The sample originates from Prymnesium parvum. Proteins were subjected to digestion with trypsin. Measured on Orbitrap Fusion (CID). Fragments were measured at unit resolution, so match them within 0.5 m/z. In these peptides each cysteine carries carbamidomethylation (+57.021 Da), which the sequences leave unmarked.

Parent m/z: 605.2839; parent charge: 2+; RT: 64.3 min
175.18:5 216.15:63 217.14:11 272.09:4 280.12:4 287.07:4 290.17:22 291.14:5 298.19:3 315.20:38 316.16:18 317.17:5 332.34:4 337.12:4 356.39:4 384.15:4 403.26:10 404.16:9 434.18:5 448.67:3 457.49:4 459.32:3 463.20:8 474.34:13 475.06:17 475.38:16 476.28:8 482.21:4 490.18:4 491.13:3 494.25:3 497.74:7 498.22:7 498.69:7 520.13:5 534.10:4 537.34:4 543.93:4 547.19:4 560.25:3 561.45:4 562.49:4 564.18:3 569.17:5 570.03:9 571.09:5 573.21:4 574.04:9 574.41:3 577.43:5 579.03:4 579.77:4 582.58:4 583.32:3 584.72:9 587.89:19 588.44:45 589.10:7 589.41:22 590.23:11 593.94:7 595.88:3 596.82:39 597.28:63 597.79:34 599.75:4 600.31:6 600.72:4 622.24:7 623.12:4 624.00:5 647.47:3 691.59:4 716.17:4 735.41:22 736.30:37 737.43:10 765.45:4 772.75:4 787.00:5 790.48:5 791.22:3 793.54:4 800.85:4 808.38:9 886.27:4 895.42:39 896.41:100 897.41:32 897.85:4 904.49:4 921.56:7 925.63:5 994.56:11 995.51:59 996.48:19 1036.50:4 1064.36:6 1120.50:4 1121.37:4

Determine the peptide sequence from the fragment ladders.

With m/z 605.2839 and charge 2+, the precursor has a neutral mass of 1208.553 Da.

y series, C-terminal end first, starting from the mass of water plus a proton (19.018):
y1 175.18: +156.16 = R
y2 290.17: +114.99 = D
y3 403.26: +113.09 = L/I
y4 474.34: +71.08 = A
y5 588.44: +114.10 = N
y6 735.41: +146.97 = F
y7 895.42: +160.01 = C(+57.02)
y8 994.56: +99.14 = V
MH+ exceeds the last y ion by 215.00, corresponding to perhaps K/Q + S, or N + T (order unknown)

b series from the N-terminal end, starting value H+ (1.007):
b2 216.15: +215.14 = perhaps K/Q + S, or N + T (order unknown)
b3 315.20: +99.05 = V
b4 475.06: +159.86 = C(+57.02)
b5 622.24: +147.18 = F
b6 736.30: +114.06 = N

What the steps support is [215.14]VCFNALDR; they leave the rest open. L = Leu or Ile.

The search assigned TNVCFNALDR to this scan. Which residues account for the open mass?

- TN: calculated 215.091, observed 215.14
The whole peptide comes to 1208.561 Da, against 1208.553 measured.

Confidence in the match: very high, 99%
Peak assignments:
ion	m/z
y1	175.18
b2	216.15
y2	290.17
b3-NH3	298.19
b3	315.20
y3	403.26
y4	474.34
b4	475.06
y5	588.44
b5	622.24
y6	735.41
b6	736.30
b6 isotope	737.43
y7	895.42
y8	994.56